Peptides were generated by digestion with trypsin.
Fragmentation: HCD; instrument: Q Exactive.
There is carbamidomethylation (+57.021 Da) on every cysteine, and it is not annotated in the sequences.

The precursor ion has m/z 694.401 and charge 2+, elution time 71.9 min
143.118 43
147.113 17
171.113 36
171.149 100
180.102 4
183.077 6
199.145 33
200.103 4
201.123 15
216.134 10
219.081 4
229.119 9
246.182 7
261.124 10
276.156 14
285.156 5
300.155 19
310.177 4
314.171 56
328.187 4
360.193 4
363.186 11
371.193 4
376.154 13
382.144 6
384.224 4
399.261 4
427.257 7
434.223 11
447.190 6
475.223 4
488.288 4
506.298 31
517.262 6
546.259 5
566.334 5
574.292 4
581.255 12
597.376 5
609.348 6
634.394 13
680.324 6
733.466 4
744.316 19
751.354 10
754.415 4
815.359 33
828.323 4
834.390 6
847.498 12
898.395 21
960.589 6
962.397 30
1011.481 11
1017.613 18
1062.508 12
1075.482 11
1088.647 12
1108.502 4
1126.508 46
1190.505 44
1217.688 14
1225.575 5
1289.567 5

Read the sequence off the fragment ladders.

The precursor sits at m/z 694.401 with charge 2+, so the neutral mass is 1386.787 Da.

y series, reading in from the C-terminus, initial value water plus a proton (19.018):
y1 147.113: +128.095 = K
y2 246.182: +99.069 = V
y4 506.298: +260.116 = a gap consistent with L/I + M(+15.99), or P + Y
y5 634.394: +128.096 = K
y6 733.466: +99.072 = V
y7 847.498: +114.032 = N
y8 960.589: +113.091 = L/I
y9 1017.613: +57.024 = G
y10 1088.647: +71.034 = A
y11 1217.688: +129.041 = E
Subtracting the last y ion from MH+: 170.11 = a gap consistent with A + V, or G + L/I

b series, read from the N-terminus, beginning at a proton (1.007):
b2 171.113: +170.106 = a gap consistent with A + V, or G + L/I
b3 300.155: +129.042 = E
b4 371.193: +71.038 = A
b(n) 754.415: +383.222 = a gap, left open

Putting the steps together: [gap 170.106]EAGLNVK[gap 260.116]VK. This is not a full sequence. Leu and Ile weigh the same, so both are written L.

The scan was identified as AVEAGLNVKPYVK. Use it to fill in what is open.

170.106: AV, 170.106 by calculation
260.116: PY, 260.116 by calculation
Whole peptide: calculated 1386.787 Da, measured 1386.787.

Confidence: 0.99
Fragment matches: 143.118 a2; 171.113 b2; 506.298 y4; 300.155 b3; 1017.613 y9; 147.113 y1; 1217.688 y11; 634.394 y5; 847.498 y7; 1088.647 y10; 246.182 y2; 609.348 y11++; 960.589 y8; 285.156 int GLN; 384.224 int GLNV; 488.288 y4-H2O; 371.193 b4; 360.193 int PYV; 754.415 b8; 733.466 y6
Likely co-fragmented peptide: VVDLM[+15.9949]AYM[+15.9949]ASKE, 2+, precursor 694.83. Ions: 199.145 b2; 276.156 y2; 314.171 b3; 363.186 y3; 427.257 b4; 434.223 y4; 574.292 b5; 815.359 y7; 962.397 y8; 1075.482 y9; 1190.505 y10